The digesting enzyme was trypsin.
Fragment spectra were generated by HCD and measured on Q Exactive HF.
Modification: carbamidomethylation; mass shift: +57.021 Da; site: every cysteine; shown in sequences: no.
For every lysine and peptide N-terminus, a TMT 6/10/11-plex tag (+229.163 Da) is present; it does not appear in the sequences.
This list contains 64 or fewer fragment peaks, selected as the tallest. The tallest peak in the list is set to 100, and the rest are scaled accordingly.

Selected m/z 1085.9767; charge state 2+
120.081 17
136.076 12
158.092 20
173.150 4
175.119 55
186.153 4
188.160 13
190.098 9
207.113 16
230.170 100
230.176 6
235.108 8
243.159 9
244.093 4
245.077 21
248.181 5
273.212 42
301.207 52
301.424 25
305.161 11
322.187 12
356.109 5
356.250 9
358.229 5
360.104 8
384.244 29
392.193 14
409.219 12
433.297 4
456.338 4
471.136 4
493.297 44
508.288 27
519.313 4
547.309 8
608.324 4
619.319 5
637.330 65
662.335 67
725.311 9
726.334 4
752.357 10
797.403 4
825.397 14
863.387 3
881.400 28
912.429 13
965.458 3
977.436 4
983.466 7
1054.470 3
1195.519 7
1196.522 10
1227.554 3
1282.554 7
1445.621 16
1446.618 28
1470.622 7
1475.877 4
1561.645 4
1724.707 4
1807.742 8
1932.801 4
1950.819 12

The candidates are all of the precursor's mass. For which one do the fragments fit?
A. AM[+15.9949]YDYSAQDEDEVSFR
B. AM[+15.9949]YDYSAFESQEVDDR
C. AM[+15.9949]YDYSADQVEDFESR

A
Matched fragment ions of the b and y series: 12 for A, 7 for B and 7 for C.

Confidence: 0.99
Peak annotations: 175.119 (y1), 322.187 (y2), 409.219 (y3), 508.288 (y4), 637.330 (y5), 752.357 (y6), 881.400 (y7), 1195.519 (y10), 1282.554 (y11), 1445.621 (y12), 301.207 (b1), 726.334 (b4), 158.092 (y1-NH3), 305.161 (y2-NH3), 392.193 (y3-NH3), 619.319 (y5-H2O), 863.387 (y7-H2O), 384.244 (b2-CH4SO), 547.309 (b3-CH4SO), 662.335 (b4-CH4SO), 825.397 (b5-CH4SO), 912.429 (b6-CH4SO), 983.466 (b7-CH4SO), 1470.622 (b11-CH4SO), 273.212 (a1), 207.113 (internal-SF-CO), 235.108 (internal-SF), 244.093 (internal-QD), 245.077 (internal-DE), 360.104 (internal-DED), 120.081 (imm(F)), 136.076 (imm(Y)), 230.170 (whole tag), 1196.522 (y10 M+1), 1446.618 (y12 M+1)